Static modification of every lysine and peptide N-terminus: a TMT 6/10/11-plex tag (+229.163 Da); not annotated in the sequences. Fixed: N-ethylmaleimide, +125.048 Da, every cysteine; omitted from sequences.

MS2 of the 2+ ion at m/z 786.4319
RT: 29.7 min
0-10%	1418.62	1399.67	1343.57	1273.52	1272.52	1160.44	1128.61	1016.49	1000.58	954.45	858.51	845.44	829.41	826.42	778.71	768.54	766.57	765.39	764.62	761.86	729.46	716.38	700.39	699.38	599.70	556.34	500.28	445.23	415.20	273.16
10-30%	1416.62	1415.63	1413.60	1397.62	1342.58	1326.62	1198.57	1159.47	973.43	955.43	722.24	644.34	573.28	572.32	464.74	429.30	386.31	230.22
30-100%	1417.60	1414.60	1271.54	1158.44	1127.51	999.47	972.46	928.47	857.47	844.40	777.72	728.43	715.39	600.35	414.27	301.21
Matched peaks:
273.16: a1
301.21: b1
386.31: a2
414.27: b2
415.20: b2 isotope
445.23: y4
556.34: y5-NH3
572.32: a3
573.28: y5
600.35: b3
644.34: y6
700.39: a4
715.39: y7
716.38: y7 isotope
728.43: b4
729.46: b4 isotope
777.72: precursor-H2O++
826.42: y8-H2O
829.41: a5
844.40: y8
845.44: y8 isotope
857.47: b5
858.51: b5 isotope
928.47: b6
954.45: y9-H2O
955.43: y9-NH3
972.46: y9
973.43: y9 isotope
999.47: b7
1000.58: b7 isotope
1127.51: b8
1128.61: b8 isotope
1158.44: y10
1159.47: y10 isotope
1198.57: b9
1271.54: y11
1272.52: y11 isotope
1326.62: b10
1397.62: b11
First choice: ALWQEAAQAQAR, very high
Modified residues: only the fixed ones
Chemical formula: C66[13C]4H111N20[15N]O20
Calculated monoisotopic mass: 1570.8419 Da
Matched intensity: 76%
Bond coverage: 11 of 11
Precursor neutral mass: 1570.849 Da

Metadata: organism=Mus musculus. Tissue homogenized with TCEP and iodoacetamide or NEM alkylation, LysC/trypsin digestion, C18 SPE; nanoLC C18 180 min gradient, data-dependent MS/MS on Orbitrap (Fusion/Velos), some experiments with TMT SPS-MS3 quantitation. The peptides result from digestion with trypsin. MS instrument: LTQ Orbitrap Velos | fragmentation: CID. The fragment scans are low resolution (about ±0.5 m/z).